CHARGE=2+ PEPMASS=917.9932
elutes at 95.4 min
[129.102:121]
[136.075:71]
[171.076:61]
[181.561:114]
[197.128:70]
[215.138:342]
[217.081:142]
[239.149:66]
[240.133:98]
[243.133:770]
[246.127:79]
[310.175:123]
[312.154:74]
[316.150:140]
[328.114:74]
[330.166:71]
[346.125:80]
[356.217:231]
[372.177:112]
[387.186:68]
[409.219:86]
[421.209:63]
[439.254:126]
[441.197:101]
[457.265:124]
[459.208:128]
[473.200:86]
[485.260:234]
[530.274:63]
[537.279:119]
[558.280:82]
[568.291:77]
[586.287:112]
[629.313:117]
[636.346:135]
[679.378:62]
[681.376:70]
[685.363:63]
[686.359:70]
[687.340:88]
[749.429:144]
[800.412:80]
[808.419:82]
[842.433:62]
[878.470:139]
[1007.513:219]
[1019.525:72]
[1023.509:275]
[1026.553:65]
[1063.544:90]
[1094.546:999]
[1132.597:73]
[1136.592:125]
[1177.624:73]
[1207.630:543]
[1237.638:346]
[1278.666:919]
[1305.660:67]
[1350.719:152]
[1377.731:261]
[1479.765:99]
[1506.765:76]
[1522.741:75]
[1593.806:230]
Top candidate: LELEITLSQEQIQKY
Estimated probability: 99%
Not ruled out: none
Modifications: none | Mass error: -0.3 ppm | Share of listed intensity explained: 33% | Cleavages seen: 9 of 14 | Neutral mass: 1833.972 Da | Order not shown by the fragments: L1-E2, S8-Q9, Q11-Q13, K14-Y15
Matched peaks:
[129.102:121] <n/a>
[136.075:71] <imm. Y>
[171.076:61] <n/a>
[181.561:114] <n/a>
[197.128:70] <n/a>
[215.138:342] <a2>
[217.081:142] <n/a>
[239.149:66] <n/a>
[240.133:98] <n/a>
[243.133:770] <b2>
[246.127:79] <n/a>
[310.175:123] <y2>
[312.154:74] <n/a>
[316.150:140] <n/a>
[328.114:74] <n/a>
[330.166:71] <n/a>
[346.125:80] <n/a>
[356.217:231] <b3>
[372.177:112] <internal ELE>
[387.186:68] <n/a>
[409.219:86] <n/a>
[421.209:63] <y3-NH3>
[439.254:126] <n/a>
[441.197:101] <n/a>
[457.265:124] <a4>
[459.208:128] <n/a>
[473.200:86] <internal SQEQ>
[485.260:234] <b4>
[530.274:63] <n/a>
[537.279:119] <n/a>
[558.280:82] <n/a>
[568.291:77] <n/a>
[586.287:112] <n/a>
[629.313:117] <n/a>
[636.346:135] <n/a>
[679.378:62] <y5>
[681.376:70] <b6-H2O>
[685.363:63] <n/a>
[686.359:70] <n/a>
[687.340:88] <n/a>
[749.429:144] <n/a>
[800.412:80] <n/a>
[808.419:82] <y6>
[842.433:62] <n/a>
[878.470:139] <n/a>
[1007.513:219] <n/a>
[1019.525:72] <n/a>
[1023.509:275] <y8>
[1026.553:65] <n/a>
[1063.544:90] <n/a>
[1094.546:999] <n/a>
[1132.597:73] <n/a>
[1136.592:125] <y9>
[1177.624:73] <n/a>
[1207.630:543] <n/a>
[1237.638:346] <y10>
[1278.666:919] <n/a>
[1305.660:67] <n/a>
[1350.719:152] <y11>
[1377.731:261] <n/a>
[1479.765:99] <y12>
[1506.765:76] <n/a>
[1522.741:75] <n/a>
[1593.806:230] <n/a>

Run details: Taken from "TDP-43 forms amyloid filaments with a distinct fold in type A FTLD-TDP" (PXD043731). The sample material stems from Homo sapiens. The peptides result from digestion with chymotrypsin. Acquired on Orbitrap Eclipse with HCD.